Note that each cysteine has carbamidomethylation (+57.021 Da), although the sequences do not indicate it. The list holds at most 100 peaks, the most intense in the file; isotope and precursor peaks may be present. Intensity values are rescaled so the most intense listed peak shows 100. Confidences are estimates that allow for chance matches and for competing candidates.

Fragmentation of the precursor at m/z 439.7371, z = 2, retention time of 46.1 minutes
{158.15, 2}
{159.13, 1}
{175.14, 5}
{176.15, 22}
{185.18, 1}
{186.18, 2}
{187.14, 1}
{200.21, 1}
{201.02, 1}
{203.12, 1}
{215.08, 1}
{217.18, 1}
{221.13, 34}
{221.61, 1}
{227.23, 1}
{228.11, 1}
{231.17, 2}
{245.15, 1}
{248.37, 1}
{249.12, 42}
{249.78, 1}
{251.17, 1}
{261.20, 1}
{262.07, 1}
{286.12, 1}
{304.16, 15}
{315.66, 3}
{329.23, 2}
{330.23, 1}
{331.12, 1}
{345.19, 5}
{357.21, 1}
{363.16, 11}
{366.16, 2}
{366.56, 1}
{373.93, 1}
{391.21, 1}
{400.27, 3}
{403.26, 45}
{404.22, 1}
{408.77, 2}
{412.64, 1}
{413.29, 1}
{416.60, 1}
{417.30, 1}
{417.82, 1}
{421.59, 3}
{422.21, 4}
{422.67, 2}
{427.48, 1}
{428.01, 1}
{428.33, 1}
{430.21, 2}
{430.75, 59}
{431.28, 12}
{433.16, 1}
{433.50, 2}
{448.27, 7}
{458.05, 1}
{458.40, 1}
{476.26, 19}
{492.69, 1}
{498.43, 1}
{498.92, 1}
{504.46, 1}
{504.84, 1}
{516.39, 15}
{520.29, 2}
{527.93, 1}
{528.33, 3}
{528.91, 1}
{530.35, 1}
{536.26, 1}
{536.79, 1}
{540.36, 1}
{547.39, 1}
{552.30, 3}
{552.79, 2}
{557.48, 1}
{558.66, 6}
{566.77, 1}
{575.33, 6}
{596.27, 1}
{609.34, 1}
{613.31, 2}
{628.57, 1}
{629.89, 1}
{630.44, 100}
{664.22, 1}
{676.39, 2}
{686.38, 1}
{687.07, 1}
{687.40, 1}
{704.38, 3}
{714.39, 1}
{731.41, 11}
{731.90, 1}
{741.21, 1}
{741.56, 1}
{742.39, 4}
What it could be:
1. FTNLVER (99%)
Modifications: none; Calculated mass: 877.4658 Da; Matched intensity: 75%; Bonds covered: 6 of 6; Source protein: Multifunctional fusion protein (AB1Y20_019795, A0AB34JV15); Location: 629-635; Taxon: Prymnesium parvum
Fragment annotation: 630.44: y5, 430.75: precursor-H2O++, 403.26: y3, 249.12: b2, 221.13: a2, 476.26: b4, 516.39: y4, 304.16: y2, 731.41: y6, 363.16: b3, 448.27: a4, 575.33: b5, 345.19: b3-H2O, 175.14: y1, 704.38: b6, 315.66: y5++, 158.15: y1-NH3, 231.17: b2-H2O, 613.31: y5-NH3, 404.22: y3 isotope

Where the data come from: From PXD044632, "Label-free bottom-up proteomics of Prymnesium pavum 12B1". Sample source (organism): Prymnesium parvum. Bottom-up label-free proteomics of the haptophyte alga Prymnesium parvum strain 12B1, aimed at finding tryptic peptides that confirm expression of the putative giant PKZILLA polyketide synthase proteins. One cell pellet was digested and injected three times as technical replicates. Proteins were subjected to digestion with trypsin. Run on Orbitrap Fusion, fragmented with CID. Expect fragment mass errors of up to 0.5 m/z.